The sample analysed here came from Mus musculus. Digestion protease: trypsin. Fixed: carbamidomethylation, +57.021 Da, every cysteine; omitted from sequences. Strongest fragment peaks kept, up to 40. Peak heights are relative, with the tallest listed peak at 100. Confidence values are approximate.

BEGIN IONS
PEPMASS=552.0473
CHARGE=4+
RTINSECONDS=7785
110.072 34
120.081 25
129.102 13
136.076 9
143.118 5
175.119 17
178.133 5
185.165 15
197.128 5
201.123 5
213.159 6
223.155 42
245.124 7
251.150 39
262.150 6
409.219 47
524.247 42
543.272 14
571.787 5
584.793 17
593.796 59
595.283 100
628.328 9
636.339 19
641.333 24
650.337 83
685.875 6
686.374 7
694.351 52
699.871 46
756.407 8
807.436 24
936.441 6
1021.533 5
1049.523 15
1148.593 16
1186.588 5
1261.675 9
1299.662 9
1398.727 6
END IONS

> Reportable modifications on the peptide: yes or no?
No, none.

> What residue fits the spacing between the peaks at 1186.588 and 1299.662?
They sit 113.074 apart, and that matches leucine or isoleucine (L/I) (residue mass 113.084).

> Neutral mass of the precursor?
The value is 2204.160 Da, the product of (m/z − 1.00728) and 4.

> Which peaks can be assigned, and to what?
- y1 +R, 175.119
- y2 +S, 262.150
- y3 +F, 409.219
- y4 +D, 524.247
- y5 +A, 595.283
- y6 +V, 694.351
- y7 +L, 807.436
- b2 +HI, 251.150
- b9^2, 543.272
- b10 +T, 1186.588
- b10^2, 593.796
- b11 +L, 1299.662
- b11^2, 650.337
- b12 +V, 1398.727
- b12^2, 699.871
- b13^2 +L, 756.407
- y2-17, 245.124
- b10-18^2, 584.793
- b11-18^2, 641.333
- a2, 223.155
- int(LV-28), 185.165
- int(LV), 213.159
- immonium H, 110.072
- immonium F, 120.081
- immonium Y, 136.076

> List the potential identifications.
1. HIADTYRVETLVLVADFSR: very strong

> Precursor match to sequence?
The m/z calculates to 552.0470, so the error is +0.5 ppm.

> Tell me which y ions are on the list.
y1, y2, y3, y4, y5, y6 and y7.

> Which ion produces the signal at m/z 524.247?
What appears at m/z 524.247 is y4, namely the last 4 residues (DFSR), charge 1+.